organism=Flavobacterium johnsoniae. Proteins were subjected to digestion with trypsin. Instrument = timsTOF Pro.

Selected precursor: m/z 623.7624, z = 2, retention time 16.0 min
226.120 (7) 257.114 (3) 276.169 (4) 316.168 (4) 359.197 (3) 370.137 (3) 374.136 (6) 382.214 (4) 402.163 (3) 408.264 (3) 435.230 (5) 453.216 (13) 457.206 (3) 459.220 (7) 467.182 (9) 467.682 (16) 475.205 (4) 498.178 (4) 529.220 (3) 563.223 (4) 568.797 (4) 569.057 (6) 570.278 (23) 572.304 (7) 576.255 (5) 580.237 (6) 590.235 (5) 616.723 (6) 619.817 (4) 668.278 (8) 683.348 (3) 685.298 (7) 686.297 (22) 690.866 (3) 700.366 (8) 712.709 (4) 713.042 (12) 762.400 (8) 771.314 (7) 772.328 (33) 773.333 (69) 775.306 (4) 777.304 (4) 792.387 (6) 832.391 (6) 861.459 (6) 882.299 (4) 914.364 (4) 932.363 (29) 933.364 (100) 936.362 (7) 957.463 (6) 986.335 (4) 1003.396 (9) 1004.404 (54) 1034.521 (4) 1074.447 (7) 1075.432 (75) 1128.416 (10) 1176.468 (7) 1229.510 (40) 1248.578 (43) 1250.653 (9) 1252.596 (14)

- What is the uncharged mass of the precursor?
  With 1.00728 as the proton mass, (m/z − 1.00728) × 2 = 1245.510 Da.

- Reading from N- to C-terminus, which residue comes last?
  R, that is, arginine.

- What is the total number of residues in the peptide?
  Peptide length = 11 residues.

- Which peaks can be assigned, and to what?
  276.169 → y2
570.278 → y4
685.298 → y5
772.328 → y6
932.363 → y7
1003.396 → y8
1074.447 → y9
475.205 → b5
668.278 → y5-17
914.364 → y7-18
529.220 → y9-17^2+
226.120 → b3-18

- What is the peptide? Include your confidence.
    ATAAC[Carbamidomethyl]SDYMTR, probability 99%

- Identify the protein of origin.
  Membrane-bound lytic murein transglycosylase D (SAMN05444388_108155, A0A1M5RI78), residues 208 to 218.

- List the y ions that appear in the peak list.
  y2, y4, y5, y6, y7, y8 and y9.

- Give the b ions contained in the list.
  b5.

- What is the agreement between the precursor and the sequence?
  The calculated m/z equals 623.7632; accordingly, the error equals -1.3 ppm.